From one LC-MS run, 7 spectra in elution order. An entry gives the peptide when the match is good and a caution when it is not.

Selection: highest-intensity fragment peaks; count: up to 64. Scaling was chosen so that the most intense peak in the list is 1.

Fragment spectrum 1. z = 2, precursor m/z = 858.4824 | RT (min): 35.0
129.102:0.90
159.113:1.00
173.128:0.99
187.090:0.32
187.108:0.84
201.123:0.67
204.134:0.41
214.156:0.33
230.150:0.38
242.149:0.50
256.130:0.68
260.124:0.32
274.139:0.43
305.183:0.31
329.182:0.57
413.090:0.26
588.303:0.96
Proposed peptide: SVSLQLISATKPDATGK
Match confidence: 75%
Fragment ions:
129.102:0.90 [y1-H2O]
159.113:1.00 [a2]
173.128:0.99 [internal SL-CO]
187.090:0.32 [unassigned]
187.108:0.84 [b2]
201.123:0.67 [internal SL]
204.134:0.41 [y2]
214.156:0.33 [internal LQ-CO]
230.150:0.38 [internal TK]
242.149:0.50 [internal LQ]
256.130:0.68 [b3-H2O]
260.124:0.32 [internal SAT]
274.139:0.43 [b3]
305.183:0.31 [y3]
329.182:0.57 [internal SLQ]
413.090:0.26 [unassigned]
588.303:0.96 [y6]

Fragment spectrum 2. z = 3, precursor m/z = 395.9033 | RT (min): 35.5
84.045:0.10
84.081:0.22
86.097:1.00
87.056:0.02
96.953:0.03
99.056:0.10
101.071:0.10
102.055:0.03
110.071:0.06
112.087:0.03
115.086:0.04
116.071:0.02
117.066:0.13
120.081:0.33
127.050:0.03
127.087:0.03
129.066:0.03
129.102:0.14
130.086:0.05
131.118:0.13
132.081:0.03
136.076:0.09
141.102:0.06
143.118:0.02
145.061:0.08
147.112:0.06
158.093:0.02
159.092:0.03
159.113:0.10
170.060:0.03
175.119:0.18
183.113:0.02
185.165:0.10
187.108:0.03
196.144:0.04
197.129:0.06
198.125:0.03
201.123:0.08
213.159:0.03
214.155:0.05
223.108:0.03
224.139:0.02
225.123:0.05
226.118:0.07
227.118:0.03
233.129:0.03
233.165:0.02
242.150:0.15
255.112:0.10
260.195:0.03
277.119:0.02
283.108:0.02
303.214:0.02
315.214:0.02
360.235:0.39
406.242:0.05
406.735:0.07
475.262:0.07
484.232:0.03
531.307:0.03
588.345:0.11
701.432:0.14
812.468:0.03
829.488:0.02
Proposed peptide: GSVLQILDK(+57.02)R
Match confidence: 75%
Fragment ions:
84.045:0.10 [imm(Q-NH3)]
84.081:0.22 [unassigned]
86.097:1.00 [imm(L/I)]
87.056:0.02 [unassigned]
96.953:0.03 [unassigned]
99.056:0.10 [unassigned]
101.071:0.10 [imm(Q)]
102.055:0.03 [unassigned]
110.071:0.06 [unassigned]
112.087:0.03 [imm(R-NH3)]
115.086:0.04 [unassigned]
116.071:0.02 [unassigned]
117.066:0.13 [a2]
120.081:0.33 [unassigned]
127.050:0.03 [b2-H2O]
127.087:0.03 [unassigned]
129.066:0.03 [unassigned]
129.102:0.14 [unassigned]
130.086:0.05 [unassigned]
131.118:0.13 [unassigned]
132.081:0.03 [unassigned]
136.076:0.09 [unassigned]
141.102:0.06 [unassigned]
143.118:0.02 [unassigned]
145.061:0.08 [b2]
147.112:0.06 [unassigned]
158.093:0.02 [y1-NH3]
159.092:0.03 [unassigned]
159.113:0.10 [internal SV-CO]
170.060:0.03 [unassigned]
175.119:0.18 [y1]
183.113:0.02 [unassigned]
185.165:0.10 [internal VL-CO]
187.108:0.03 [internal SV]
196.144:0.04 [unassigned]
197.129:0.06 [unassigned]
198.125:0.03 [unassigned]
201.123:0.08 [unassigned]
213.159:0.03 [internal VL]
214.155:0.05 [internal LQ-CO]
223.108:0.03 [unassigned]
224.139:0.02 [unassigned]
225.123:0.05 [unassigned]
226.118:0.07 [b3-H2O]
227.118:0.03 [unassigned]
233.129:0.03 [unassigned]
233.165:0.02 [unassigned]
242.150:0.15 [internal LQ]
255.112:0.10 [unassigned]
260.195:0.03 [unassigned]
277.119:0.02 [unassigned]
283.108:0.02 [unassigned]
303.214:0.02 [unassigned]
315.214:0.02 [unassigned]
360.235:0.39 [y2]
406.242:0.05 [y6-H2O++]
406.735:0.07 [y6-NH3++]
475.262:0.07 [y3]
484.232:0.03 [unassigned]
531.307:0.03 [unassigned]
588.345:0.11 [y4]
701.432:0.14 [y5]
812.468:0.03 [y6-NH3]
829.488:0.02 [y6]

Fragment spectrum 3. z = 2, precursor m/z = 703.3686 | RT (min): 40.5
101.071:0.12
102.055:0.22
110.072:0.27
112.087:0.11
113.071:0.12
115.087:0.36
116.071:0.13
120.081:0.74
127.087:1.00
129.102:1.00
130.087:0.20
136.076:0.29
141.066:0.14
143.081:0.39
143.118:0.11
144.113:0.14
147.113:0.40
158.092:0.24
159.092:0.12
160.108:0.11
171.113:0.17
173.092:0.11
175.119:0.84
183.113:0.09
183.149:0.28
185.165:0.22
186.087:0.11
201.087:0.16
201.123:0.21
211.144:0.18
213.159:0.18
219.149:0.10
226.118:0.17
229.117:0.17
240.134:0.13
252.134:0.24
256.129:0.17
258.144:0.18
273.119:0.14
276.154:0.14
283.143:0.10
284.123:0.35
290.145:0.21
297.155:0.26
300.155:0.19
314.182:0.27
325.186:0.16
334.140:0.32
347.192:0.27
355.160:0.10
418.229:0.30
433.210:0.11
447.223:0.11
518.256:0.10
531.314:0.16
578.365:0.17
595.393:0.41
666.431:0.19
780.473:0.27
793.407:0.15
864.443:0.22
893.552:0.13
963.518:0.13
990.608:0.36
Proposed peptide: AAK(+43.01)EVAFDIAAEK
Match confidence: 80%
Could also be: (+43.01)-AAKEVAFDIAAEK (prob. 10%)
Fragment ions (top candidate):
101.071:0.12 [unassigned]
102.055:0.22 [imm(E)]
110.072:0.27 [unassigned]
112.087:0.11 [unassigned]
113.071:0.12 [unassigned]
115.087:0.36 [a2]
116.071:0.13 [unassigned]
120.081:0.74 [imm(F)]
127.087:1.00 [unassigned]
129.102:1.00 [y1-H2O]
130.087:0.20 [y1-NH3]
136.076:0.29 [unassigned]
141.066:0.14 [unassigned]
143.081:0.39 [b2]
143.118:0.11 [unassigned]
144.113:0.14 [unassigned]
147.113:0.40 [y1]
158.092:0.24 [unassigned]
159.092:0.12 [unassigned]
160.108:0.11 [unassigned]
171.113:0.17 [unassigned]
173.092:0.11 [unassigned]
175.119:0.84 [unassigned]
183.113:0.09 [unassigned]
183.149:0.28 [unassigned]
185.165:0.22 [unassigned]
186.087:0.11 [unassigned]
201.087:0.16 [unassigned]
201.123:0.21 [unassigned]
211.144:0.18 [unassigned]
213.159:0.18 [unassigned]
219.149:0.10 [unassigned]
226.118:0.17 [unassigned]
229.117:0.17 [unassigned]
240.134:0.13 [unassigned]
252.134:0.24 [unassigned]
256.129:0.17 [unassigned]
258.144:0.18 [y2-H2O]
273.119:0.14 [unassigned]
276.154:0.14 [y2]
283.143:0.10 [unassigned]
284.123:0.35 [unassigned]
290.145:0.21 [unassigned]
297.155:0.26 [b3-NH3]
300.155:0.19 [internal EVA]
314.182:0.27 [b3]
325.186:0.16 [unassigned]
334.140:0.32 [internal AFD]
347.192:0.27 [y3]
355.160:0.10 [unassigned]
418.229:0.30 [y4]
433.210:0.11 [internal VAFD]
447.223:0.11 [internal EVAF]
518.256:0.10 [unassigned]
531.314:0.16 [y5]
578.365:0.17 [unassigned]
595.393:0.41 [unassigned]
666.431:0.19 [unassigned]
780.473:0.27 [unassigned]
793.407:0.15 [y7]
864.443:0.22 [y8]
893.552:0.13 [unassigned]
963.518:0.13 [y9]
990.608:0.36 [unassigned]

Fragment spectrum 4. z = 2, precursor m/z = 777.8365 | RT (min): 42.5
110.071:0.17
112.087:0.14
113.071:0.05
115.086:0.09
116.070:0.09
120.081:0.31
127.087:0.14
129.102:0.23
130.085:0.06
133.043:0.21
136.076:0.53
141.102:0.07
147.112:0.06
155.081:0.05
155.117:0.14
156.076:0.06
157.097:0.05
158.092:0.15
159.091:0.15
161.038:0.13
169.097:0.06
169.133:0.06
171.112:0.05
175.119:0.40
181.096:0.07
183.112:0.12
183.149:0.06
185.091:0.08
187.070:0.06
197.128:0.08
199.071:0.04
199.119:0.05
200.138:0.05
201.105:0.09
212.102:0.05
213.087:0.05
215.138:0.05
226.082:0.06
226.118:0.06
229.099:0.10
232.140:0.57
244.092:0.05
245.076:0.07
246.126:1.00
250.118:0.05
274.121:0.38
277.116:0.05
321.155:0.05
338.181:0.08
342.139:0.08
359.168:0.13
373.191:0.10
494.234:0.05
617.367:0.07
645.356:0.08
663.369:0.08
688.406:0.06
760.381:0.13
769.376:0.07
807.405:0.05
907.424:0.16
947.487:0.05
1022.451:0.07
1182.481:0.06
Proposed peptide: C(+57.02)LVC(+57.02)N(+0.98)GNLEFDGR
Match confidence: 99%
Fragment ions:
110.071:0.17 [unassigned]
112.087:0.14 [imm(R-NH3)]
113.071:0.05 [unassigned]
115.086:0.09 [unassigned]
116.070:0.09 [unassigned]
120.081:0.31 [imm(F)]
127.087:0.14 [unassigned]
129.102:0.23 [unassigned]
130.085:0.06 [unassigned]
133.043:0.21 [a1]
136.076:0.53 [unassigned]
141.102:0.07 [unassigned]
147.112:0.06 [unassigned]
155.081:0.05 [unassigned]
155.117:0.14 [unassigned]
156.076:0.06 [unassigned]
157.097:0.05 [unassigned]
158.092:0.15 [y1-NH3]
159.091:0.15 [unassigned]
161.038:0.13 [unassigned]
169.097:0.06 [unassigned]
169.133:0.06 [unassigned]
171.112:0.05 [unassigned]
175.119:0.40 [y1]
181.096:0.07 [unassigned]
183.112:0.12 [unassigned]
183.149:0.06 [unassigned]
185.091:0.08 [unassigned]
187.070:0.06 [unassigned]
197.128:0.08 [unassigned]
199.071:0.04 [unassigned]
199.119:0.05 [unassigned]
200.138:0.05 [unassigned]
201.105:0.09 [unassigned]
212.102:0.05 [unassigned]
213.087:0.05 [unassigned]
215.138:0.05 [unassigned]
226.082:0.06 [unassigned]
226.118:0.06 [unassigned]
229.099:0.10 [unassigned]
232.140:0.57 [y2]
244.092:0.05 [unassigned]
245.076:0.07 [unassigned]
246.126:1.00 [a2]
250.118:0.05 [unassigned]
274.121:0.38 [b2]
277.116:0.05 [internal EF]
321.155:0.05 [unassigned]
338.181:0.08 [unassigned]
342.139:0.08 [unassigned]
359.168:0.13 [unassigned]
373.191:0.10 [b3]
494.234:0.05 [y4]
617.367:0.07 [unassigned]
645.356:0.08 [unassigned]
663.369:0.08 [unassigned]
688.406:0.06 [unassigned]
760.381:0.13 [unassigned]
769.376:0.07 [unassigned]
807.405:0.05 [unassigned]
907.424:0.16 [y8]
947.487:0.05 [unassigned]
1022.451:0.07 [y9]
1182.481:0.06 [y10]

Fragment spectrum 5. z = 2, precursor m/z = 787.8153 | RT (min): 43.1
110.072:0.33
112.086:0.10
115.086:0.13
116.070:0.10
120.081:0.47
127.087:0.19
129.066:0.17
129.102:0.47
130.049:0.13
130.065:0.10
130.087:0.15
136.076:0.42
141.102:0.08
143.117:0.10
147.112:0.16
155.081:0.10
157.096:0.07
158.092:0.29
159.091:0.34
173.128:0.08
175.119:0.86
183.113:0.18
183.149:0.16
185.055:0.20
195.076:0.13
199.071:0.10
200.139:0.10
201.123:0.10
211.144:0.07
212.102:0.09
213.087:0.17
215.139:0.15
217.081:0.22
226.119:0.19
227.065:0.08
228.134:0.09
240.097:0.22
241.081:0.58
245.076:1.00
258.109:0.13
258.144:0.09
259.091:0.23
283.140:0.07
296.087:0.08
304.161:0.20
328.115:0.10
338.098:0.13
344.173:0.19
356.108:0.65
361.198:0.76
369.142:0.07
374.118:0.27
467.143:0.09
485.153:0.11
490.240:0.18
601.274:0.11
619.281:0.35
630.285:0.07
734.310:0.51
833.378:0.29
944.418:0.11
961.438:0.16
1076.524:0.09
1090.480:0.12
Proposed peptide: no peptide assigned

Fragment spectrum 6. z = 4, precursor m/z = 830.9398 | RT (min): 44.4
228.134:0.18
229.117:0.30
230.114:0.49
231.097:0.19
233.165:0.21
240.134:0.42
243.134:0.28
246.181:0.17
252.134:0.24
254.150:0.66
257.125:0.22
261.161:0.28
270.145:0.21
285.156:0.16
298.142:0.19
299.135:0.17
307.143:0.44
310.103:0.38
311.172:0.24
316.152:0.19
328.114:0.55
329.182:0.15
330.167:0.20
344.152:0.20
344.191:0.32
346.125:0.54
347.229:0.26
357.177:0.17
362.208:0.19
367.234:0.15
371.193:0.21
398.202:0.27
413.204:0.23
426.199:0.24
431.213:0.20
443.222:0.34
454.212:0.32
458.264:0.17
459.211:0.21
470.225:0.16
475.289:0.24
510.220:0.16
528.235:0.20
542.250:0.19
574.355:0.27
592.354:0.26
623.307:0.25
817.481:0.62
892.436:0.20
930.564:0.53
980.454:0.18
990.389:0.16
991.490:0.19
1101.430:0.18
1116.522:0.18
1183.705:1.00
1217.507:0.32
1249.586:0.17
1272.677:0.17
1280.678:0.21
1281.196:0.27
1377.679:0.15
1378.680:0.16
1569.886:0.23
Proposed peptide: TIETDLSPTATQQQHVEEKPGVIGSVVQTVK via the M+1 peak
Match confidence: 85%
Fragment ions:
228.134:0.18 [unassigned]
229.117:0.30 [unassigned]
230.114:0.49 [unassigned]
231.097:0.19 [unassigned]
233.165:0.21 [unassigned]
240.134:0.42 [unassigned]
243.134:0.28 [unassigned]
246.181:0.17 [y2]
252.134:0.24 [internal PTA-H2O]
254.150:0.66 [internal PGV]
257.125:0.22 [unassigned]
261.161:0.28 [unassigned]
270.145:0.21 [internal PTA]
285.156:0.16 [unassigned]
298.142:0.19 [internal DLS-H2O]
299.135:0.17 [unassigned]
307.143:0.44 [unassigned]
310.103:0.38 [unassigned]
311.172:0.24 [internal VQT-H2O]
316.152:0.19 [internal DLS]
328.114:0.55 [internal ETD-H2O]
329.182:0.15 [internal VQT]
330.167:0.20 [internal TDL]
344.152:0.20 [unassigned]
344.191:0.32 [unassigned]
346.125:0.54 [internal ETD]
347.229:0.26 [y3]
357.177:0.17 [internal SPTA]
362.208:0.19 [unassigned]
367.234:0.15 [internal PGVI]
371.193:0.21 [internal PTAT]
398.202:0.27 [unassigned]
413.204:0.23 [internal DLSP]
426.199:0.24 [unassigned]
431.213:0.20 [unassigned]
443.222:0.34 [unassigned]
454.212:0.32 [unassigned]
458.264:0.17 [y4-NH3]
459.211:0.21 [internal IETD]
470.225:0.16 [unassigned]
475.289:0.24 [y4]
510.220:0.16 [unassigned]
528.235:0.20 [unassigned]
542.250:0.19 [b5-H2O]
574.355:0.27 [y5]
592.354:0.26 [y12++]
623.307:0.25 [unassigned]
817.481:0.62 [y8]
892.436:0.20 [unassigned]
930.564:0.53 [y9]
980.454:0.18 [unassigned]
990.389:0.16 [unassigned]
991.490:0.19 [unassigned]
1101.430:0.18 [unassigned]
1116.522:0.18 [unassigned]
1183.705:1.00 [y12]
1217.507:0.32 [unassigned]
1249.586:0.17 [unassigned]
1272.677:0.17 [unassigned]
1280.678:0.21 [y24++]
1281.196:0.27 [unassigned]
1377.679:0.15 [unassigned]
1378.680:0.16 [unassigned]
1569.886:0.23 [y15]

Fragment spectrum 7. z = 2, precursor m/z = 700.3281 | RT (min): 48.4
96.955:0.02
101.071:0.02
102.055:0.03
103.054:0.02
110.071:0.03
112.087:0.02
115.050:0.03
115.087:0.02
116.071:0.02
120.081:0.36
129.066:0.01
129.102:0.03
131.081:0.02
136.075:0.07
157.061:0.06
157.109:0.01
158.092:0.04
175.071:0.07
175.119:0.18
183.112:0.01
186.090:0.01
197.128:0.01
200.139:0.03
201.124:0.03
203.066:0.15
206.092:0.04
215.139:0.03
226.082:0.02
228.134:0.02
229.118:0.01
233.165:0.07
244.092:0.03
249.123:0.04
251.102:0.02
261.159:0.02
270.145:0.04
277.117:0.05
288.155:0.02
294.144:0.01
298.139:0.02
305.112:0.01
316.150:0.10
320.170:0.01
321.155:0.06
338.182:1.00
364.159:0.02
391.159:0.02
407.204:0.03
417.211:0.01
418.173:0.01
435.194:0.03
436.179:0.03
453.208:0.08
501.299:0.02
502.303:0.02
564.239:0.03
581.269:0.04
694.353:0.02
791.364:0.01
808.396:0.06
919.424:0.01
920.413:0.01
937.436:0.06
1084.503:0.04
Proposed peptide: SDLFENLQN(+0.98)YR
Match confidence: 99%
Fragment ions:
96.955:0.02 [unassigned]
101.071:0.02 [imm(Q)]
102.055:0.03 [imm(E)]
103.054:0.02 [unassigned]
110.071:0.03 [unassigned]
112.087:0.02 [imm(R-NH3)]
115.050:0.03 [unassigned]
115.087:0.02 [unassigned]
116.071:0.02 [unassigned]
120.081:0.36 [imm(F)]
129.066:0.01 [unassigned]
129.102:0.03 [unassigned]
131.081:0.02 [unassigned]
136.075:0.07 [imm(Y)]
157.061:0.06 [unassigned]
157.109:0.01 [y1-H2O]
158.092:0.04 [y1-NH3]
175.071:0.07 [a2]
175.119:0.18 [y1]
183.112:0.01 [unassigned]
186.090:0.01 [unassigned]
197.128:0.01 [unassigned]
200.139:0.03 [internal NL-CO]
201.124:0.03 [internal DL-CO]
203.066:0.15 [b2]
206.092:0.04 [unassigned]
215.139:0.03 [unassigned]
226.082:0.02 [internal EN-H2O]
228.134:0.02 [internal NL]
229.118:0.01 [internal DL]
233.165:0.07 [internal LF-CO]
244.092:0.03 [internal EN]
249.123:0.04 [internal FE-CO]
251.102:0.02 [unassigned]
261.159:0.02 [internal LF]
270.145:0.04 [unassigned]
277.117:0.05 [internal FE]
288.155:0.02 [a3]
294.144:0.01 [unassigned]
298.139:0.02 [b3-H2O]
305.112:0.01 [unassigned]
316.150:0.10 [b3]
320.170:0.01 [y2-H2O]
321.155:0.06 [y2-NH3]
338.182:1.00 [y2]
364.159:0.02 [unassigned]
391.159:0.02 [internal FEN]
407.204:0.03 [unassigned]
417.211:0.01 [unassigned]
418.173:0.01 [unassigned]
435.194:0.03 [unassigned]
436.179:0.03 [y3-NH3]
453.208:0.08 [y3]
501.299:0.02 [unassigned]
502.303:0.02 [unassigned]
564.239:0.03 [y4-NH3]
581.269:0.04 [y4]
694.353:0.02 [y5]
791.364:0.01 [y6-NH3]
808.396:0.06 [y6]
919.424:0.01 [y7-H2O]
920.413:0.01 [y7-NH3]
937.436:0.06 [y7]
1084.503:0.04 [y8]

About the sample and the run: enzyme=trypsin. Fragmentation method: HCD.